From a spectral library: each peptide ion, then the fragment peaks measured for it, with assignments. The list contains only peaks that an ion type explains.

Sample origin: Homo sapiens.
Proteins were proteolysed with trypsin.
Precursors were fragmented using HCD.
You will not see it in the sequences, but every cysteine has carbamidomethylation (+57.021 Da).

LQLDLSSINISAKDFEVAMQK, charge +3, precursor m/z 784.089
101.072  5% [immonium Q]
104.054  8% [immonium M]
120.082  5% [immonium F]
129.103  12% [y1-H2O]
130.088  6% [y1-NH3]
147.114  13% [y1]
173.130  5% [int. LS-CO]
200.141  3% [int. AK]
201.125  9% [int. LS]
214.156  11% [a2]
225.125  29% [b2-NH3]
228.136  5% [int. IN]
229.120  8% [int. LD]
242.152  100% [b2]
257.164  5% [y2-H2O]
258.147  7% [y2-NH3]
275.173  10% [y2]
315.168  4% [int. SIN]
342.203  5% [int. LDL]
355.236  9% [b3]
357.181  4% [int. QLD]
402.202  5% [int. SSIN]
406.215  10% [y3]
429.239  3% [int. LDLS]
453.239  6% [b4-NH3]
470.265  9% [b4]
477.252  13% [y4]
576.321  7% [y5]
583.347  3% [b5]
627.316  3% [y11++]
683.857  3% [y12++]
705.365  3% [y6]
740.395  6% [b7-NH3]
740.884  4% [y13++]
797.429  4% [y14++]
840.941  13% [y15++]
852.430  7% [y7]
884.458  23% [y16++]
884.959  31% [y16++ iso1]
941.000  15% [y17++]
967.463  10% [y8]
989.996  3% [y18-NH3++]
998.515  26% [y18++]
1046.044  3% [y19-H2O++]
1046.550  6% [y19-NH3++]
1055.060  48% [y19++]
1095.559  6% [y9]
1110.580  7% [y20-NH3++]
1166.596  6% [y10]
1253.631  21% [y11]
1366.722  5% [y12]
1463.725  3% [y13-NH3]
1480.755  12% [y13]
Probability: 99%

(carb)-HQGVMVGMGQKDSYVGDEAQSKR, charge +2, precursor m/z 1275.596
153.077  11% [a1]
175.119  53% [y1]
181.072  14% [b1]
186.087  5% [int. QG]
285.155  18% [int. QGV]
288.137  11% [int. GVM]
292.104  10% [b2-NH3]
303.213  14% [y2]
309.130  20% [b2]
349.125  48% [b3-NH3]
366.151  30% [b3]
390.245  18% [y3]
416.195  7% [int. QGVM]
437.225  10% [a4]
448.193  98% [b4-NH3]
465.220  41% [b4]
518.304  13% [y4]
568.265  6% [a5]
579.233  72% [b5-NH3]
589.341  36% [y5]
596.260  32% [b5]
678.301  27% [b6-NH3]
695.324  8% [b6]
701.356  5% [y6-NH3]
718.383  99% [y6]
735.323  23% [b7-NH3]
752.350  8% [b7]
816.382  5% [y7-NH3]
822.369  4% [b15-NH3++]
833.410  11% [y7]
866.360  9% [b8-NH3]
890.432  45% [y8]
928.436  12% [y17++]
977.965  9% [y18++]
989.500  22% [y9]
1043.484  12% [y19++]
1121.530  22% [y21++]
1152.568  12% [y10]
1176.557  11% [y22-H2O++]
1177.048  23% [y22-NH3++]
1185.561  17% [y22++]
1221.577  5% [y11-H2O]
1222.572  6% [y11-NH3]
1239.595  100% [y11]
1267.081  63% [precursor-NH3++]
1294.561  10% [b12-NH3]
1311.584  5% [b12]
1354.623  37% [y12]
1482.712  30% [y13]
1544.668  6% [b14-NH3]
1610.761  8% [y14]
1667.795  50% [y15]
1798.830  18% [y16]
1815.760  5% [b17-NH3]
1838.820  10% [y17-NH3]
1855.857  66% [y17]
1954.932  21% [y18]
Probability: 99%

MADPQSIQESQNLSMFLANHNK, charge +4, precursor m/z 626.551
120.082  14% [immonium F]
147.114  11% [y1]
175.091  33% [a2]
203.086  25% [b2]
261.158  6% [y2]
318.112  41% [b3]
512.263  12% [y4]
543.225  12% [b5]
583.299  21% [y5]
612.244  42% [b6-H2O]
622.302  12% [precursor-NH3++++]
622.553  10% [precursor-NH3++++ iso1]
630.258  53% [b6]
644.834  6% [y11++]
696.386  15% [y6]
729.362  52% [y19+++]
743.355  30% [b7]
767.709  12% [y20+++]
807.891  31% [y14-H2O++]
816.898  31% [y14++]
843.446  20% [y7]
871.921  48% [y15-H2O++]
872.419  100% [y15-NH3++]
880.929  49% [y15++]
972.490  16% [y17-NH3++]
974.492  10% [y8]
980.992  11% [y17++]
1061.533  16% [y9]
Probability: 99%